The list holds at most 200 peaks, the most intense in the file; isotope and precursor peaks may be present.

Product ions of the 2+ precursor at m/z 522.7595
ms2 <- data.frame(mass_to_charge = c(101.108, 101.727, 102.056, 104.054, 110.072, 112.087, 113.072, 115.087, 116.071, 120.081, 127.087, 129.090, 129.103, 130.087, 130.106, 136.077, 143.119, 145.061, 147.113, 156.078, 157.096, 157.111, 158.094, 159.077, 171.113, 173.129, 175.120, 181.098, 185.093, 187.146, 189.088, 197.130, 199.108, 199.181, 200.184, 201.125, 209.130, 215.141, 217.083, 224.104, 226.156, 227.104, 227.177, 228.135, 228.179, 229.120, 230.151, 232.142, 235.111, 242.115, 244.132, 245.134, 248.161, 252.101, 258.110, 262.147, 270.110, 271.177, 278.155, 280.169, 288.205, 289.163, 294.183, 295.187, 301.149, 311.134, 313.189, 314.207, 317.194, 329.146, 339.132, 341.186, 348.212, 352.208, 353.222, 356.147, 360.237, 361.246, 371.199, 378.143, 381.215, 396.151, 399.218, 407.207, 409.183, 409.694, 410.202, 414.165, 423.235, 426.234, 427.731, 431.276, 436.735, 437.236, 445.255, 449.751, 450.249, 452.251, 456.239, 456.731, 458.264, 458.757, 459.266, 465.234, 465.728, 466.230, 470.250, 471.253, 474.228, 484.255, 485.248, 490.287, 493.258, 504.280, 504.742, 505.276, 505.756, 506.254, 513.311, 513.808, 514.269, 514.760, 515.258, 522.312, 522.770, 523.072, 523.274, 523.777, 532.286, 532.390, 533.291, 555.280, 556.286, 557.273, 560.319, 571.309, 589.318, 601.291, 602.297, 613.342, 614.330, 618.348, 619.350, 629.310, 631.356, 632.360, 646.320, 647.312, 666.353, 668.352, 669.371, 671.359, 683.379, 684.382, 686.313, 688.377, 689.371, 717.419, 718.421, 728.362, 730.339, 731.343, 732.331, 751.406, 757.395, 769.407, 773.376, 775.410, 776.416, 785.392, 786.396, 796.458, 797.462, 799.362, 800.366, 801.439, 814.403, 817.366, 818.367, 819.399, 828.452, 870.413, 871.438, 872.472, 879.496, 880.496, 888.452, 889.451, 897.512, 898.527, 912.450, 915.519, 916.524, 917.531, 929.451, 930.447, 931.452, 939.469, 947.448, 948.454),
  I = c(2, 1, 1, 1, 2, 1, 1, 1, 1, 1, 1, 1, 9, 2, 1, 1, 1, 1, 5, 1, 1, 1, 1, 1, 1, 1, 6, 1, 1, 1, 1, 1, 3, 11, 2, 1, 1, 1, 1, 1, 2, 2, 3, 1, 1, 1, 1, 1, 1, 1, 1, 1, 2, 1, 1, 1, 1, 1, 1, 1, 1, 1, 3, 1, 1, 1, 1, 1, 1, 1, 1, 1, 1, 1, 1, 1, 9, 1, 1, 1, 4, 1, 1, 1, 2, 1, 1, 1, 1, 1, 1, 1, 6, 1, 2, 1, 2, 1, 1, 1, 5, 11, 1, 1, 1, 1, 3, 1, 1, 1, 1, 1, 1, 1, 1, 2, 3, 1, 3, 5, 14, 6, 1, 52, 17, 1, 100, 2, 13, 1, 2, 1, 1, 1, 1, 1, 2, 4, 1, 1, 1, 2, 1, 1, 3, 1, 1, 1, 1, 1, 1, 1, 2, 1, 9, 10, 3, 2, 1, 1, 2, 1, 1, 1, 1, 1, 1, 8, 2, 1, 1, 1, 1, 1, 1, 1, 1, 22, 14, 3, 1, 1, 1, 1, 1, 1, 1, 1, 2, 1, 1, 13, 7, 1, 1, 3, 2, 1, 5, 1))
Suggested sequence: DGPSGVSGVNR
Posterior probability: 0.99
Modified residues: none
Elemental formula: C41H69N15O17
Theoretical neutral mass: 1043.4996 Da
Precursor mass error: +4.6 ppm
Backbone bonds with an ion: 8 of 10
Protein match: ABC transporter, permease protein (DVU_2437, Q729B4)
Position in protein: 70-80
Organism: Nitratidesulfovibrio vulgaris
Residues the ladder does not order: D1-G2, G8-V9
Identified fragments: 175.120 y1 +R; 289.163 y2 +N; 445.255 y4 +GV; 532.286 y5 +S; 631.356 y6 +V; 688.377 y7 +G; 775.410 y8 +S; 436.735 y9 2+ +P; 270.110 b3 +DGP; 414.165 b5 +SG; 158.094 y1-NH3; 613.342 y6-H2O; 614.330 y6-NH3; 757.395 y8-H2O; 427.731 y9-H2O 2+; 912.450 y10-NH3; 456.239 y10-H2O 2+; 456.731 y10-NH3 2+; 252.101 b3-H2O; 339.132 b4-H2O; 396.151 b5-H2O; 145.061 a2; 242.115 a3; 244.132 SGV internal; 341.186 PSGV internal; 112.087 R-NH3 immonium; 437.236 y9 2+ isotope; 533.291 y5 isotope; 632.360 y6 isotope; 776.416 y8 isotope
Probable second peptide in the scan: IISEMAHSR [z=2] - 227.177 b2; 314.207 b3; 470.250 y4; 601.291 y5; 730.339 y6; 817.366 y7; 930.447 y8

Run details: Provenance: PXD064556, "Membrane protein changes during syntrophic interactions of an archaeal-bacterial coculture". The study's record names Nitratidesulfovibrio vulgaris str. Hildenborough and Methanococcus maripaludis S2. Sample conditions: material: whole cells; medium: CCMA medium, anaerobic, 37 °C; time: stationary phase. Proteins were cut into peptides with trypsin. Fragmentation: HCD; instrument: Orbitrap Exploris 480.